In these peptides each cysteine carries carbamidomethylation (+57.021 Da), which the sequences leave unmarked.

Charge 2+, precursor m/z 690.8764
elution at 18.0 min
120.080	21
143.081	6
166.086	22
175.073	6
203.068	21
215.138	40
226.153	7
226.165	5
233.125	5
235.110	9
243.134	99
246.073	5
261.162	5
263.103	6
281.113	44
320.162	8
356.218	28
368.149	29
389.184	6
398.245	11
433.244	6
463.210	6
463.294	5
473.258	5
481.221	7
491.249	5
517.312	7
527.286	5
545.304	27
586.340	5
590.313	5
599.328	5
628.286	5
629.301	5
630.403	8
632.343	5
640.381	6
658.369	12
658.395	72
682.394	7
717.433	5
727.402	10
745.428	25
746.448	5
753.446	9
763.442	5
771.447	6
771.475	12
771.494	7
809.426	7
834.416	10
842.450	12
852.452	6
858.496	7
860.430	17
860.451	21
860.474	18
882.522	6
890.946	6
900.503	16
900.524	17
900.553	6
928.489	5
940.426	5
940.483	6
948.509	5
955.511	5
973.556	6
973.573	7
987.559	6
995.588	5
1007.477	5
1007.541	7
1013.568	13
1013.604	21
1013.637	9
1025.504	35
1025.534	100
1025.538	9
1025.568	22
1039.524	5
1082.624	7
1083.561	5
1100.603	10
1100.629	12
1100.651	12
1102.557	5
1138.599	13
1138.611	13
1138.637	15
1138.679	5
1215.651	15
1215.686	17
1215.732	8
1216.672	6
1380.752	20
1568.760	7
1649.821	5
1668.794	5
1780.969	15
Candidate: LEIPKTAFISDF
Confidence: almost certain, 99%
Lower-ranked matches: none
Calculated monoisotopic mass: 1379.7337 Da
Precursor mass error: +3.3 ppm
Bonds covered: 9 of 11
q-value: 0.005
Precursor neutral mass: 1379.738 Da
Residues the ladder does not order: L1-E2, K5-T6
Identified fragments:
120.080 Imm-F
166.086 y1
175.073 int(SD-CO)
203.068 int(SD)
215.138 a2
226.153 int(PK)
243.134 b2
261.162 int(FI)
263.103 y2-H2O
281.113 y2
320.162 int(TAF)
356.218 b3
368.149 y3
398.245 int(PKTA)
433.244 int(TAFI)
463.210 y4-H2O
481.221 y4
545.304 int(PKTAF)
599.328 b11-H2O++
628.286 y5
658.395 int(PKTAFI)
682.394 b6
753.446 b7
882.522 b8-H2O
900.524 b8
928.489 y8
995.588 b9-H2O
1007.541 y9-H2O
1013.604 b9
1025.534 y9
1082.624 b10-H2O
1100.629 b10
1138.611 y10
1215.651 b11
1216.672 b11 isotope
1380.752 p

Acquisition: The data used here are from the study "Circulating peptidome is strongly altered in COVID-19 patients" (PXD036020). Derived from Homo sapiens. Untargeted peptidomics of human citrate plasma to examine how circulating peptides change with SARS-CoV-2 infection and COVID-19 severity. Plasma from severe and mildly symptomatic hospitalised COVID-19 patients was compared with SARS-CoV-2 negative controls. The samples were not digested with a protease. MS/MS acquired on Q Exactive Plus.